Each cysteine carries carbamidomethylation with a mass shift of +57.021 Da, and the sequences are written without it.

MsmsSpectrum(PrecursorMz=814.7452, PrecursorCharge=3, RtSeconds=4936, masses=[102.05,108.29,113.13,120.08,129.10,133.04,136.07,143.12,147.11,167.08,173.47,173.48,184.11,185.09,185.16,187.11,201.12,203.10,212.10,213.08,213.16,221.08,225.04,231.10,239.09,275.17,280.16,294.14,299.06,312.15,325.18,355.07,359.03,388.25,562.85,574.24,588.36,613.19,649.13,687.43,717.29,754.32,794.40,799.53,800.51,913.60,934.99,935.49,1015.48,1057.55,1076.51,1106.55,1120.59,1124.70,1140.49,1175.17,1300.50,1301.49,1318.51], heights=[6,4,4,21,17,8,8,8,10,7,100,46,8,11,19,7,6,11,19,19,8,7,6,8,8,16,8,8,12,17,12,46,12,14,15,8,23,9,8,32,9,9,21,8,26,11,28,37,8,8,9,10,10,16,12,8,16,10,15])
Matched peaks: 102.05 a(1) | 129.10 y(1)-H2O | 133.04 Imm-C(cam) | 147.11 y(1) | 203.10 a(2) | 213.08 b(2)-H2O | 231.10 b(2) | 275.17 y(2) | 312.15 b(3)-H2O | 325.18 PNL internal | 388.25 y(3) | 562.85 y(10)²⁺ | 574.24 b(5) | 588.36 y(5) | 687.43 y(6) | 800.51 y(7) | 913.60 y(8) | 934.99 y(16)²⁺ | 935.49 y(16)²⁺ iso1 | 1106.55 y(19)²⁺ | 1124.70 y(10) | 1140.49 b(10)-H2O | 1300.50 b(11)-H2O | 1301.49 b(11)-NH3 | 1318.51 b(11)
Assignment: ETVEDPRDESCPNLLVSLIQK
Confidence in the match: almost certain, 99%
Calculated mass: 2441.2108 Da | Share of listed intensity explained: 45% | Bonds covered: 10 of 20 | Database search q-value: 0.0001 | Source protein: Calpain-1 catalytic subunit-like protein (ROHU_007685, A0A498MIG2) | Residues: 390-410 | Taxon: Labeo rohita | Neutral mass: 2441.214 Da

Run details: Taxonomy: Labeo rohita. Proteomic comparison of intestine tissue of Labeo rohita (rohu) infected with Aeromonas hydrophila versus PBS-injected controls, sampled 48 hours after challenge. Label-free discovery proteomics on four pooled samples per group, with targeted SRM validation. Conditions of this sample: material: intestine tissue; treatment: vehicle (PBS injection); time: 48 hours post infection. Peptides were generated by digestion with trypsin. Fragmentation by HCD; spectra measured on Orbitrap Fusion.